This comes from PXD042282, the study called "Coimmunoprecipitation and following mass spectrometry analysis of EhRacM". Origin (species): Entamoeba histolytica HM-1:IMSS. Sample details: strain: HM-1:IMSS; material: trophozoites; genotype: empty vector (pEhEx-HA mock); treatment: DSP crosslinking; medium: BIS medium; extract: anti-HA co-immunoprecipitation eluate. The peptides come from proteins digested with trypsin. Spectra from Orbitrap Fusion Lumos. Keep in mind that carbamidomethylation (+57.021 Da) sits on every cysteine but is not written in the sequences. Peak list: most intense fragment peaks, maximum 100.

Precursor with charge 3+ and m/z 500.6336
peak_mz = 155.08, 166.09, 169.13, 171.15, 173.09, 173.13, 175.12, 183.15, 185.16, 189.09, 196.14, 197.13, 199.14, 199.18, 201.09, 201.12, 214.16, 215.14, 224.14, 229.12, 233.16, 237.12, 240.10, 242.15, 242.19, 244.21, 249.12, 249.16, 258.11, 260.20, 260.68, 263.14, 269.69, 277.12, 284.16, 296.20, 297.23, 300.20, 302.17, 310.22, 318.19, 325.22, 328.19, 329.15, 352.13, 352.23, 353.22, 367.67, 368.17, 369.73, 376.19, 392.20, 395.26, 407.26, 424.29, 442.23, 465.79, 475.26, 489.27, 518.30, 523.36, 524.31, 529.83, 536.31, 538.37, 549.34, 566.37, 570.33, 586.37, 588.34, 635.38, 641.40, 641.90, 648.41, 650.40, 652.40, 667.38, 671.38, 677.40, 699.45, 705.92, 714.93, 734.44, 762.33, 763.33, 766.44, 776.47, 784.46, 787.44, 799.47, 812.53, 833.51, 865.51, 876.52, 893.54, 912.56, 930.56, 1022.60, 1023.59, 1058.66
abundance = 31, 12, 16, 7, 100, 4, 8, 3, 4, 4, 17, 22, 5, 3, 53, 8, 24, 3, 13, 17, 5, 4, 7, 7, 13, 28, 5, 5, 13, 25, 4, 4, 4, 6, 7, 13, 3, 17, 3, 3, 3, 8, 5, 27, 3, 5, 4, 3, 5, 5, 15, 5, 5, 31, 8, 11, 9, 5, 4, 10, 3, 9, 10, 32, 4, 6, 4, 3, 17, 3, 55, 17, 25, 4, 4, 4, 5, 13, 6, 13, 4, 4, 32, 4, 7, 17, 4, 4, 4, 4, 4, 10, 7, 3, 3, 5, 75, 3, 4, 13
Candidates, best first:
1) AEQIKPVVVEFLK (99%)
Modified residues: none; Calculated monoisotopic mass: 1498.8759 Da; Error: +2.0 ppm; Matched intensity: 72%; Backbone bonds with an ion: 12 of 12; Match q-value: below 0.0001; Source protein: MIT domain protein (EHI_093860, C4LYH7); Protein positions: 431-443
Peak identities: 169.13 (int PV-CO); 171.15 (int VV-CO); 173.09 (a2); 197.13 (int PV); 199.14 (int VV); 201.09 (b2); 201.12 (int VE-CO); 214.16 (int QI-CO); 229.12 (int VE); 240.10 (int EQ-H2O); 242.15 (int QI); 242.19 (y2-H2O); 249.12 (int EF-CO); 258.11 (int EQ); 260.20 (y2); 277.12 (int EF); 296.20 (int PVV); 318.19 (y5++); 325.22 (int KPV); 328.19 (int VVE); 329.15 (b3); 376.19 (int VEF); 395.26 (int PVVV); 407.26 (y3); 424.29 (int KPVV); 442.23 (b4); 465.79 (y8++); 475.26 (int VVEF); 489.27 (int VEFL); 518.30 (y4-H2O); 524.31 (int PVVVE); 529.83 (y9++); 536.31 (y4); 570.33 (b5); 635.38 (y5); 641.40 (y11-H2O++); 641.90 (y11-NH3++); 650.40 (y11++); 667.38 (b6); 671.38 (int PVVVEF); 677.40 (b12++); 705.92 (y12-H2O++); 714.93 (y12++); 734.44 (y6); 766.44 (b7); 833.51 (y7); 865.51 (b8); 912.56 (y8-H2O); 930.56 (y8); 1058.66 (y9)